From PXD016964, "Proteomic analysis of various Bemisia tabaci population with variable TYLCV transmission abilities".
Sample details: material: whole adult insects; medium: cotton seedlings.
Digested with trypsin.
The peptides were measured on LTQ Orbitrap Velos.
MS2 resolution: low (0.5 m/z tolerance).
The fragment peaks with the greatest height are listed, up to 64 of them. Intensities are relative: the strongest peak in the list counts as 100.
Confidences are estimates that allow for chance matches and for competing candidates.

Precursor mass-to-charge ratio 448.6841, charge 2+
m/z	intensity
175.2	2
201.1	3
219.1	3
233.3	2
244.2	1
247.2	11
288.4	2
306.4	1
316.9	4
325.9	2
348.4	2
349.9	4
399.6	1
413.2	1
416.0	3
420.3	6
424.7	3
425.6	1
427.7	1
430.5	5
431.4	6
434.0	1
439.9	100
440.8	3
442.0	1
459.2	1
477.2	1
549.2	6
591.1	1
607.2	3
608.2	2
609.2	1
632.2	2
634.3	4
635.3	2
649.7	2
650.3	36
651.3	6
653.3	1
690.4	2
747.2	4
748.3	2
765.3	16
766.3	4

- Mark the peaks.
  420.3 is y3 +NMR, 549.2 is y4 +E, 650.3 is y5 +T, 765.3 is y6 +D, 247.2 is b2 +MD, 747.2 is y6-H2O, 219.1 is a2, 439.9 is prec-H2O++, 651.3 is y5 iso1, 766.3 is y6 iso1

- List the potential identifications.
  MDTENMR
Probability: 99%

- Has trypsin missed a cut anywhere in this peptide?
  The peptide contains none.

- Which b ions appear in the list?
  b2.